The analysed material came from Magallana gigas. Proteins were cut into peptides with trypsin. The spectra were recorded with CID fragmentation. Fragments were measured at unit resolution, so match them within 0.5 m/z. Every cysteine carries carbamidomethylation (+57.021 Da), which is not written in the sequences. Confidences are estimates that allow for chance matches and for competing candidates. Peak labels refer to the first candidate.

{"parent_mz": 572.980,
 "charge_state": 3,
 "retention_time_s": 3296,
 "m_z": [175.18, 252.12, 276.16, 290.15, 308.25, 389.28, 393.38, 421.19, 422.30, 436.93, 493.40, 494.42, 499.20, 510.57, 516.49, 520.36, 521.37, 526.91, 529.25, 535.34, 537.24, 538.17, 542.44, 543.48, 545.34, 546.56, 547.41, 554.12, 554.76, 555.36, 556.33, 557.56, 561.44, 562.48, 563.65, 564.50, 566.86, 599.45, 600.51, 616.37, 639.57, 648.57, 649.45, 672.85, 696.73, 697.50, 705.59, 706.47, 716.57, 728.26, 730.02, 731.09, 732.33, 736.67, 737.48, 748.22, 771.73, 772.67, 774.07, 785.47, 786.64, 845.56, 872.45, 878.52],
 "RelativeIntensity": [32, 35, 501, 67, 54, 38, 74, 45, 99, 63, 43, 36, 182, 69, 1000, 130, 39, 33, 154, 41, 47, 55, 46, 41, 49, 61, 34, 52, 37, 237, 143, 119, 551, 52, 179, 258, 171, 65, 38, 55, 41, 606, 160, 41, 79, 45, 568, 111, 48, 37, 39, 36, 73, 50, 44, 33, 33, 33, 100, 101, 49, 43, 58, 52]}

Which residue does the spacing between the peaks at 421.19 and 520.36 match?
Gap: 99.17 | Match: valine (V) | Residue mass: 99.07

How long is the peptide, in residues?
Number of residues: 15.

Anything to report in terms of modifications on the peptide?
No, none.

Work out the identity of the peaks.
175.18 -> y1 | 421.19 -> y3 | 520.36 -> y4 | 785.47 -> y6 | 872.45 -> y7 | 436.93 -> y7²⁺ | 493.40 -> y8²⁺ | 705.59 -> y12²⁺ | 774.07 -> y13²⁺ | 516.49 -> y13³⁺ | 308.25 -> b3 | 422.30 -> b4 | 732.33 -> b7 | 845.56 -> b8 | 535.34 -> b10²⁺ | 290.15 -> b3-H2O | 648.57 -> y11²⁺ or y5 | 521.37 -> y4 iso1 | 786.64 -> y6 iso1

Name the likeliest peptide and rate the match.
GLHNPNVLSHQVFVR (99%)

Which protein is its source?
Glutamate receptor-interacting protein 1 (CGI_10026499, K1S0N3), residues 1336 to 1350; number of other genes with the same peptide: 1.

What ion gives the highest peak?
The peak at m/z 516.49 comes from y13³⁺, that is, the last 13 residues (HNPNVLSHQVFVR), charge 3+.

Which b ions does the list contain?
b3, b4, b7, b8 and b10.

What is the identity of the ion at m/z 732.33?
m/z 732.33 is b7: the first 7 residues (GLHNPNV), charge 1+.